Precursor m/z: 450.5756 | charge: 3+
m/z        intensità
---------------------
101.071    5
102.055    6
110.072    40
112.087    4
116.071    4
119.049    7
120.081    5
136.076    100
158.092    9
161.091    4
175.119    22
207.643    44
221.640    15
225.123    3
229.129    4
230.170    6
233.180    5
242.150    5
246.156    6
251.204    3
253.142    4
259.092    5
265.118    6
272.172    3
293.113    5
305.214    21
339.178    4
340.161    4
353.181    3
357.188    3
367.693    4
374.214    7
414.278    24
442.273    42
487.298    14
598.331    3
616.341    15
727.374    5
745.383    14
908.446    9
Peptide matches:
1. [+304.2071]-HYEELQAR: confident, 99%
Monoisotopic mass: 1348.7060 Da; Mass error: -0.8 ppm; Matched intensity: 80%; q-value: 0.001; Organism: Homo sapiens; Observed mass: 1348.705 Da; Order not shown by the fragments: none
Ion assignments: y1 175.119, y2 246.156, y3 374.214, y4 487.298, y5 616.341, y6 745.383, y7 908.446, b1 442.273, b1(2+) 221.640, b3(2+) 367.693, y1-NH3 158.092, y2-NH3 229.129, y3-NH3 357.188, y5-H2O 598.331, y6-H2O 727.374, a1 414.278, LQ internal 242.150, EE internal 259.092, YE-CO internal 265.118, YE internal 293.113, immonium Q 101.071, immonium E 102.055, immonium H 110.072, immonium R-NH3 112.087, immonium Y 136.076, intact tag 305.214

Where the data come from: The sample derives from Homo sapiens. Sample details: strain: HEK293; material: cells; fraction: 2. Proteins were subjected to digestion with trypsin. Acquired on Q Exactive with HCD.